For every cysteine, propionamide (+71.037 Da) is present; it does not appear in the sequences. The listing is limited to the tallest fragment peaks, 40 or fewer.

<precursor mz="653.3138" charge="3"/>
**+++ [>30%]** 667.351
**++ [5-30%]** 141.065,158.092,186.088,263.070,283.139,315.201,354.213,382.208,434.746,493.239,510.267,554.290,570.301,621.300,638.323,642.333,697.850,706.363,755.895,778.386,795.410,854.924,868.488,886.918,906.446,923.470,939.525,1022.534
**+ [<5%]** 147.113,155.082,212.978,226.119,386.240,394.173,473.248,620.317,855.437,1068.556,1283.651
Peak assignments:
* 147.113 = y(1)
* 315.201 = y(3)
* 386.240 = y(4)
* 868.488 = y(8)
* 434.746 = y(8) 2+
* 939.525 = y(9)
* 1283.651 = y(12)
* 642.333 = y(12) 2+
* 706.363 = y(13) 2+
* 755.895 = y(14) 2+
* 886.918 = y(16) 2+
* 186.088 = b(2)
* 697.850 = y(13)-NH3 2+
* 854.924 = y(16)-CH4SO 2+
* 158.092 = a(2)
* 354.213 = int(PKQ)
* 554.290 = int(PKQEA)
What it could be:
  NADM(ox)VQSQEAPKQEAPAK | 0.99
PTMs: oxidation on M4; Formula: C80H132N24O31S; Share of listed intensity explained: 36%; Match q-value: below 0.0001; Source protein: Ribosome binding protein 1 (RRBP1, F1MDC1); Position in protein: 761-778
Likely also present: GPQVQQPPPSNR, charge 2, m/z 652.84; its peaks: b(2) 155.082, b(3) 283.139, b(4) 382.208, y(4) 473.248, b(5) 510.267, y(5) 570.301, b(6) 638.323, y(6) 667.351, y(7) 795.410, y(8) 923.470, y(9) 1022.534

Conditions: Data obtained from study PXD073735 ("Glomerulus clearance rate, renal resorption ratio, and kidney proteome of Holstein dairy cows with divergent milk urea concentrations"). Species of origin: Bos taurus. Sample conditions: strain: German Holstein; material: kidney cortex and medulla; medium: total mixed ration, 15% crude protein. The protease here was trypsin. Spectra were acquired on Q Exactive HF.